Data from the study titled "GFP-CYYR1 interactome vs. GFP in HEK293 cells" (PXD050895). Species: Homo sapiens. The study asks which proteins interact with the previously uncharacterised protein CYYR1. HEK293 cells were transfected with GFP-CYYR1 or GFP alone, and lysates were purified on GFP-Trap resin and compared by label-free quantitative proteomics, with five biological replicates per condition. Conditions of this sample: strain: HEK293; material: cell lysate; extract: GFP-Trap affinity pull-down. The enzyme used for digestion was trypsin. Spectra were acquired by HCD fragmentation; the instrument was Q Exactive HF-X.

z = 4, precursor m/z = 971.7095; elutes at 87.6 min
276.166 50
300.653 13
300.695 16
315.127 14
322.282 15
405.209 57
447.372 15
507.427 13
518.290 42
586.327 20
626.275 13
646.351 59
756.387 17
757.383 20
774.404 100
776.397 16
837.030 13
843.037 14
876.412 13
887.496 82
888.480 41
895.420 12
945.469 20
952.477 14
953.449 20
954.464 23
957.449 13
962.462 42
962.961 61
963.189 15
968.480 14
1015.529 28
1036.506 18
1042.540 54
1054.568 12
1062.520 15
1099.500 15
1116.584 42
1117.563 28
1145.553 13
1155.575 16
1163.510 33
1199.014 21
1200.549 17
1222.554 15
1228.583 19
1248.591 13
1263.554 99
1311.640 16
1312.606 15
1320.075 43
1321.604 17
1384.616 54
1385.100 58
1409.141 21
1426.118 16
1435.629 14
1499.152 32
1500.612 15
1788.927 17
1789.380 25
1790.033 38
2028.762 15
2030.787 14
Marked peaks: y2 276.166, y3 405.209, y4 518.290, y5 646.351, y6 774.404, y7 887.496, y9 1116.584, y22 3+ 895.420, y30 3+ 1228.583, b3 315.127, b10 1200.549, b19 2+ 1163.510, b20 2+ 1199.014, b21 2+ 1263.554, b22 2+ 1320.075, b23 2+ 1384.616, b25 2+ 1499.152, y6-H2O 756.387, y6-NH3 757.383, b24-H2O 2+ 1426.118
Assignment: AENTQEELREFQEGSREYEAELETQLQQIETR [very likely, 90%]
Mods: none; Chemical formula: C162H255N47O64; Mass error: -1.4 ppm; Cleavages seen: 14 of 31; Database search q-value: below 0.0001; Protein: Nuclear distribution protein nudE homolog 1 (NDE1, Q9NXR1)